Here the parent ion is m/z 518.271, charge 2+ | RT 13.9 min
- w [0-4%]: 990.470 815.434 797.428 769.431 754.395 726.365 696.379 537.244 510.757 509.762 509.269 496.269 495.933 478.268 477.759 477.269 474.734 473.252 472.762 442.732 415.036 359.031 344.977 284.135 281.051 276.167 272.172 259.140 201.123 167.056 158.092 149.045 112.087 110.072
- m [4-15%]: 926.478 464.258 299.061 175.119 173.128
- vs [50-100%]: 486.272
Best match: TIRDC(+57.02)KSR (outside chance)
Neutral mass: 1034.527 Da
Peak identities: 175.119: y1, 486.272: b4, 158.092: y1-17, 509.269: precursor-18^2+, 509.762: precursor-17^2+, 112.087: immonium R-17

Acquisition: This one is from Mus musculus. Sample conditions: material: brain lysate; extract: RNA pulldown eluate (biotin elution). Digestion: trypsin. The mass spectrometer used for acquisition was Q Exactive HF.